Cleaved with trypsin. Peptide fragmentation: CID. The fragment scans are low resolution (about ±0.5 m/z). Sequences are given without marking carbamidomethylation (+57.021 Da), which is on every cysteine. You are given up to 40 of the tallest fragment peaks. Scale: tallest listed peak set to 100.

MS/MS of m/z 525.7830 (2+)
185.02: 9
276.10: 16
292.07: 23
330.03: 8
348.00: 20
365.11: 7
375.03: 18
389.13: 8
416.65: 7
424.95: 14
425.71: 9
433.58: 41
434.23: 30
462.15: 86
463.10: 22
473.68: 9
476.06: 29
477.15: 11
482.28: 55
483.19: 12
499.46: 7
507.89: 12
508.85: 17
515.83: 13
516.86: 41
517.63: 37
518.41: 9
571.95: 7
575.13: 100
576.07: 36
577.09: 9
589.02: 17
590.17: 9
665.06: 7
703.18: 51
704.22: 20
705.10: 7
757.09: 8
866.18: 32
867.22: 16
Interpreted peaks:
ion	m/z
y2+	276.10
y3+	375.03
y4+	462.15
y5+	575.13
y6+	703.18
y7+	866.18
y7++	433.58
y8++	482.28
b2+	185.02
b3+	348.00
b4+	476.06
b5+	589.02
b3-H2O+	330.03
b5-NH3+	571.95
precursor-H2O++	516.86
y4+ 13C	463.10
b4+ 13C	477.15
y5+ 13C	576.07
y6+ 13C	704.22
y7+ 13C	867.22
Best match: SPYQLSVTR
ID confidence: high, 99%
Formula: C46H75N13O15
Theoretical neutral mass: 1049.5506 Da
Matched intensity: 71%
Backbone bonds with an ion: 7 of 8
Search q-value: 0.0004
Measured neutral mass: 1049.551 Da
Residues whose order the peaks leave open: T8-R9